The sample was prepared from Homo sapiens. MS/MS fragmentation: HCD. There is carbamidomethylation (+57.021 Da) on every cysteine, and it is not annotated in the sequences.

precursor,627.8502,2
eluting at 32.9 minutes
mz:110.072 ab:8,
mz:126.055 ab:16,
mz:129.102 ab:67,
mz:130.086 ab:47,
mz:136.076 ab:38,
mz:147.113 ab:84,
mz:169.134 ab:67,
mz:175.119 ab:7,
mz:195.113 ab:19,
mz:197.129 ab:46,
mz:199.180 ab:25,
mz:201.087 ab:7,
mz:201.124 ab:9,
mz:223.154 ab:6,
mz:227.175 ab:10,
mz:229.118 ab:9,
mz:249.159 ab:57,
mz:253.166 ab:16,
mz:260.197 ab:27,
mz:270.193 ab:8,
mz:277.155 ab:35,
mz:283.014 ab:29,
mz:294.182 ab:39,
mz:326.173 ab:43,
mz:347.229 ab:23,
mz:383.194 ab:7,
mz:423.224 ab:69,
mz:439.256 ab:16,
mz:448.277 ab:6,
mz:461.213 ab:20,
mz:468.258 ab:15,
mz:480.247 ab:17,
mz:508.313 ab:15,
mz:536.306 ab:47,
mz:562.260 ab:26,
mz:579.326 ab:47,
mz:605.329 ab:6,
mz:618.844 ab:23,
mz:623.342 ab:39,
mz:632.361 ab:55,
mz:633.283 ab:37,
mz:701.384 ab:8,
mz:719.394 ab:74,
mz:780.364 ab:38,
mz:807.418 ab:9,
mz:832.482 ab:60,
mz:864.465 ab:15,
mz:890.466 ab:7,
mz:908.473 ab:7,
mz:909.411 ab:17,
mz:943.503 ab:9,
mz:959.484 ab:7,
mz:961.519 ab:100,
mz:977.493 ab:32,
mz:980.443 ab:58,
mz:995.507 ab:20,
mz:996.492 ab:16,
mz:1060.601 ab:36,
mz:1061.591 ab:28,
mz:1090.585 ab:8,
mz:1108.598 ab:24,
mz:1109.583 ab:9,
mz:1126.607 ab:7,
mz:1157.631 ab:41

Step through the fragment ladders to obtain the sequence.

The precursor, m/z 627.8502 with charge state 2+, has neutral mass 1253.686 Da.

The y series goes from the C-terminus, and its starting value is water plus a proton (19.018):
y1 147.113: +128.095 = K
y2 260.197: +113.084 = L/I
y3 347.229: +87.032 = S
y4 448.277: +101.048 = T
y6 632.361: +184.084 = a gap that may be P + S (this step gives no order)
y7 719.394: +87.033 = S
y8 832.482: +113.088 = L/I
y9 961.519: +129.037 = E
y11 1157.631: +196.112 = a gap that may be P + V (this step gives no order)
From the final y ion to the full peptide (MH+): 97.06 = P

Series: b; read from: N-terminus; start: a proton (1.007):
b2 195.113: +194.106 = maybe P + P
b3 294.182: +99.069 = V
b4 423.224: +129.042 = E
b5 536.306: +113.082 = L/I
b6 623.342: +87.036 = S
b8 807.418: +184.076 = a gap that may be P + S (this step gives no order)
b9 908.473: +101.055 = T
b10 995.507: +87.034 = S
b11 1108.598: +113.091 = L/I
Last b ion to MH+ minus water: 128.08 = K

From b 195.113, y 1157.631 and the neutral mass: 97.04 = P

Result: PPVELS{184.076}TSLK, incomplete where a mass is shown. Mass does not tell L from I, so L stands for either.

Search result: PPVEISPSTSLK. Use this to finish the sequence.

PS weighs 184.085, for the gap of 184.076.
Its calculated mass is 1253.687 Da, and the precursor gives 1253.686.

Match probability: 0.99
Fragment ions: y1 at 147.113 | y2 at 260.197 | y3 at 347.229 | y4 at 448.277 | y6 at 632.361 | y7 at 719.394 | y8 at 832.482 | y9 at 961.519 | y11 at 1157.631 | y11++ at 579.326 | b2 at 195.113 | b3 at 294.182 | b4 at 423.224 | b5 at 536.306 | b6 at 623.342 | b8 at 807.418 | b9 at 908.473 | b10 at 995.507 | b11 at 1108.598 | y1-H2O at 129.102 | y1-NH3 at 130.086 | y7-H2O at 701.384 | y9-H2O at 943.503 | b6-H2O at 605.329 | b9-H2O at 890.466 | b10-H2O at 977.493 | b11-H2O at 1090.585 | a5 at 508.313 | parent-H2O++ at 618.844 | internal PV-CO at 169.134 | internal PV at 197.129 | internal IS at 201.124 | internal VE at 229.118 | internal PVE at 326.173 | internal PVEI at 439.256
Apparently also in the isolation window: YLAEFATGNDR [z=2] - y1 at 175.119 | b2 at 277.155 | y4 at 461.213 | y5 at 562.260 | y7 at 780.364 | y8 at 909.411 | y9 at 980.443